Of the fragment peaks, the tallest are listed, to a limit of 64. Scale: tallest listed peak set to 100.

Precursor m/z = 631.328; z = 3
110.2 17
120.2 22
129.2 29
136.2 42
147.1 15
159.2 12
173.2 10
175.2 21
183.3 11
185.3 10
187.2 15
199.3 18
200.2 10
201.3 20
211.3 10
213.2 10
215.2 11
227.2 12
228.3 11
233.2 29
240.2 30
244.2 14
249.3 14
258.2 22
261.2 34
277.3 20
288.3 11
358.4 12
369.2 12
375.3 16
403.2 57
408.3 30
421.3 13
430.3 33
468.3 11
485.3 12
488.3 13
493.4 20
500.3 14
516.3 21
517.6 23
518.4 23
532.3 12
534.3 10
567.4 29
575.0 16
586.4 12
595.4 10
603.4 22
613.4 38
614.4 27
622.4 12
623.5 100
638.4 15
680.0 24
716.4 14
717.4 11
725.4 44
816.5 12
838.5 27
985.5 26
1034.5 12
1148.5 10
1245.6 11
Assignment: EQYLIPYFISAHPGTR (very strong, 99%)
Modifications: none | Calculated monoisotopic mass: 1890.9628 Da | Bond coverage: 11 of 15 | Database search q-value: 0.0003 | Stretches of unproven order: E1-Y3, P13-T15
Ion assignments:
175.2,y1
430.3,y4
567.4,y5
638.4,y6
725.4,y7
838.5,y8
985.5,y9
493.4,y9^2
1148.5,y10
575.0,y10^2
1245.6,y11
623.5,y11^2
680.0,y12^2
421.3,b3
534.3,b4
240.2,b2-H2O
403.2,b3-H2O
516.3,b4-H2O
258.2,b2 or y2-H2O
110.2,imm. H
120.2,imm. F
136.2,imm. Y

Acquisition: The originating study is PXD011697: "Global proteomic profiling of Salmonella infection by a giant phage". Experimental condition: organism: Salmonella enterica serovar Typhimurium; material: cells; medium: M9CA medium with glucose. Peptides were produced with trypsin as the protease. Data acquired on Orbitrap Fusion Lumos. Fragment tolerance: 0.5 m/z.